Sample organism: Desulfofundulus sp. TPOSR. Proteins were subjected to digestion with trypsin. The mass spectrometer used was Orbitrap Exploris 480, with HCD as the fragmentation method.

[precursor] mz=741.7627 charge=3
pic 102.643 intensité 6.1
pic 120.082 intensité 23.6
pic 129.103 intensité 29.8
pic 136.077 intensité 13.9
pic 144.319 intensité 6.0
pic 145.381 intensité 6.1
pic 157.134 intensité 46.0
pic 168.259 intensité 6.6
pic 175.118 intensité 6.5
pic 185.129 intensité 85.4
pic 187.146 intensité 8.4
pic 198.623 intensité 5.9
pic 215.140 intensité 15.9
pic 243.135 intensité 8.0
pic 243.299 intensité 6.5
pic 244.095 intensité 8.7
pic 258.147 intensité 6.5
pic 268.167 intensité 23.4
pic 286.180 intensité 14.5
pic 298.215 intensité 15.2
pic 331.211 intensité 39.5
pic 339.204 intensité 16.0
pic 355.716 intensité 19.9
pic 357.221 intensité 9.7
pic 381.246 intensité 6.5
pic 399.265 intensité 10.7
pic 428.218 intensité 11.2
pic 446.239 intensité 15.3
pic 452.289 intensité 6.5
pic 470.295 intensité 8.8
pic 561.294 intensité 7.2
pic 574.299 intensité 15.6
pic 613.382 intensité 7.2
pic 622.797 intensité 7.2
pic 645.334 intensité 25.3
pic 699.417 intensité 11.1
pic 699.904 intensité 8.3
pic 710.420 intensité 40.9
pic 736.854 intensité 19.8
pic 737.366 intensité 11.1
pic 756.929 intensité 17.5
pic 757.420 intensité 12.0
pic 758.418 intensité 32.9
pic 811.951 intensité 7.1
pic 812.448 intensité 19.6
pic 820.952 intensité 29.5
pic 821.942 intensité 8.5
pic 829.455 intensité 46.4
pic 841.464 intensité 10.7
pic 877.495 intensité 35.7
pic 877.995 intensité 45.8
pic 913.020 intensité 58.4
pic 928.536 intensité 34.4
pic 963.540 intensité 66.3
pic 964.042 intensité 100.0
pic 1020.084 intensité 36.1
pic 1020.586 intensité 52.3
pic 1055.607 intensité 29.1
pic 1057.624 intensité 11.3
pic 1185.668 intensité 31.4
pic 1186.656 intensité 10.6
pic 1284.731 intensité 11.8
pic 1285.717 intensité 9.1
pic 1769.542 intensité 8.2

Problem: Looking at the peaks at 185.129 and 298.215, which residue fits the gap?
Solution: The residue matching the gap of 113.086 is leucine or isoleucine (L/I), residue mass 113.084.

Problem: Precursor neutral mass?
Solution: 2222.266 Da, calculated as (m/z − 1.00728) × 3.

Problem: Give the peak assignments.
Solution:
175.118 y1
331.211 y3
446.239 y4
574.299 y5
645.334 y6
758.418 y7
829.455 y8
928.536 y9
1185.668 y11
1284.731 y12
699.417 y13^2
756.929 y14^2
820.952 y15^2
877.495 y16^2
913.020 y17^2
963.540 y18^2
1020.084 y19^2
1055.607 y20^2
185.129 b2
298.215 b3
399.265 b4
470.295 b5
811.951 y15-H2O^2
812.448 y15-NH3^2
381.246 b4-H2O
452.289 b5-H2O
157.134 a2
187.146 internal-LT-CO
215.140 internal-LT
244.095 internal-QD
258.147 internal-EK
268.167 internal-ALT-H2O
286.180 internal-ALT
428.218 internal-AIQD
877.995 y16^2 13C
964.042 y18^2 13C
1020.586 y19^2 13C

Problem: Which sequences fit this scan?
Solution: IALTAIQDLVEKVALAQN[+0.9840]GVR
Confidence: 99%
Not ruled out: -